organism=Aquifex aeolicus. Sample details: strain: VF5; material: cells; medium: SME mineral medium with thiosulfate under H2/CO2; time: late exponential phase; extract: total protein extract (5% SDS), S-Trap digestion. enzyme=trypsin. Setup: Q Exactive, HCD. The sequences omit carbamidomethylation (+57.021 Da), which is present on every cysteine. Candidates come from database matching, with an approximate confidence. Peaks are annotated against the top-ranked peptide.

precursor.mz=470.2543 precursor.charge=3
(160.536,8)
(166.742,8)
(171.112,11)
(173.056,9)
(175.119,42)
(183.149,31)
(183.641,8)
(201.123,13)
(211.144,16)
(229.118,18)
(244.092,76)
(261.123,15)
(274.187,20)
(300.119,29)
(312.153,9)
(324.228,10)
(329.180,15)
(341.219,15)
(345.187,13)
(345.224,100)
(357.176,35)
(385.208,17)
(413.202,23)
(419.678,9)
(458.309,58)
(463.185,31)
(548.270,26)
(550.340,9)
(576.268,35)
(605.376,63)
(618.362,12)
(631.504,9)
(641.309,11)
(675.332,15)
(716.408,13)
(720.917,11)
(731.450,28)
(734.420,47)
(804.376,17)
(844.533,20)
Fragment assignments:
m/z 175.119: y1 +R
m/z 274.187: y2 +V
m/z 345.224: y3 +A
m/z 458.309: y4 +L
m/z 605.376: y5 +F
m/z 734.420: y6 +E
m/z 261.123: b2 +YP
m/z 463.185: b4 +SD
m/z 576.268: b5 +L
m/z 675.332: b6 +V
m/z 804.376: b7 +E
m/z 716.408: y6-H2O
m/z 548.270: a5
m/z 171.112: internal AV
m/z 201.123: internal DL-CO
m/z 229.118: internal DL
m/z 300.119: internal PSD
m/z 413.202: internal PSDL
m/z 641.309: internal PSDLVE
Candidate: YPSDLVEFLAVR, probability 99%
Elemental formula: C66H101N15O19; Error: +0.9 ppm; Bonds covered: 9 of 11; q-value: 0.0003; Peptide ends: one end was not made by the enzyme; Order not fixed by the main ion series: Y1-P2, S3-D4